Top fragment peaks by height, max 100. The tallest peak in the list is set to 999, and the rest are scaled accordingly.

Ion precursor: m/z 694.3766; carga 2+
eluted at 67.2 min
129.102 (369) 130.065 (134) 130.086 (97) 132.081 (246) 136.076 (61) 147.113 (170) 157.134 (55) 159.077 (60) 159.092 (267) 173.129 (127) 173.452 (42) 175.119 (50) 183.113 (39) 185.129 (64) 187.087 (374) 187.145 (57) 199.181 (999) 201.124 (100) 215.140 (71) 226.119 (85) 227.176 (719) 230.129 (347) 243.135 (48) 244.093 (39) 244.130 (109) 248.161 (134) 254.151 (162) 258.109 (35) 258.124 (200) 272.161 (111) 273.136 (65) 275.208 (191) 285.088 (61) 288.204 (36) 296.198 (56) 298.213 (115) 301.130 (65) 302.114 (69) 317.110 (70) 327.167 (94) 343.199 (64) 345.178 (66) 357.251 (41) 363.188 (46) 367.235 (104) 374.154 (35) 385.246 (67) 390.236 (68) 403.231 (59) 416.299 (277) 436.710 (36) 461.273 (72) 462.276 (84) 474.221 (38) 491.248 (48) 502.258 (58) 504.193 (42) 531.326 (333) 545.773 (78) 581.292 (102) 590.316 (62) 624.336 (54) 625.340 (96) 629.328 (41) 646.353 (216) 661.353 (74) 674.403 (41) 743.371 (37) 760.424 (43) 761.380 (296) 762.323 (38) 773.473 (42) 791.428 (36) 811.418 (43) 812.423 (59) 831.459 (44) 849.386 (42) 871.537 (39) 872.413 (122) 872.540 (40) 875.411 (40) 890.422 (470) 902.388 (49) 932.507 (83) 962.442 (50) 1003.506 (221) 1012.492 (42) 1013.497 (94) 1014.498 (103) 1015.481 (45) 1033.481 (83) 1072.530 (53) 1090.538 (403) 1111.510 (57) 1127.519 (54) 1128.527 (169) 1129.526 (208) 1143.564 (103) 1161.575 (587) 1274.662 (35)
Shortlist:
1) LLASLEDDDRLK (99%)
Modifications: none; Precursor error: +2.3 ppm; Cleavages seen: 10 of 11; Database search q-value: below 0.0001; Protein match: DUF1788 domain-containing protein (HMPREF0397_1324, D5RDN9); Protein's organism: Fusobacterium nucleatum; Neutral mass: 1386.739 Da; Order not shown by the fragments: R10-L11
Fragment matches:
mz,ion
129.102,y1-H2O
130.086,y1-NH3
147.113,y1
157.134,LA-CO internal
159.077,AS internal
173.129,SL-CO internal
183.113,SL-H2O internal
185.129,LA internal
199.181,a2
201.124,SL internal
215.140,LE-CO internal
227.176,b2
243.135,LE internal
254.151,LAS-H2O internal
272.161,LAS internal
298.213,b3
357.251,a4
367.235,b4-H2O
385.246,b4
416.299,y3
436.710,y7-H2O(2+)
502.258,y8(2+)
531.326,y4
545.773,y9(2+)
581.292,y10(2+)
629.328,y5-NH3
646.353,y5
743.371,y6-H2O
761.380,y6
872.413,y7-H2O
890.422,y7
1003.506,y8
1072.530,y9-H2O
1090.538,y9
1143.564,y10-H2O
1161.575,y10
1274.662,y11

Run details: Sample source (organism): Fusobacterium nucleatum subsp. nucleatum ATCC 23726. Sample details: strain: ATCC 23726; material: cells; genome: NZ_CP028109.1. Proteolysis: trypsin. Mass spectrometer: Orbitrap Fusion. Fragmentation method: HCD.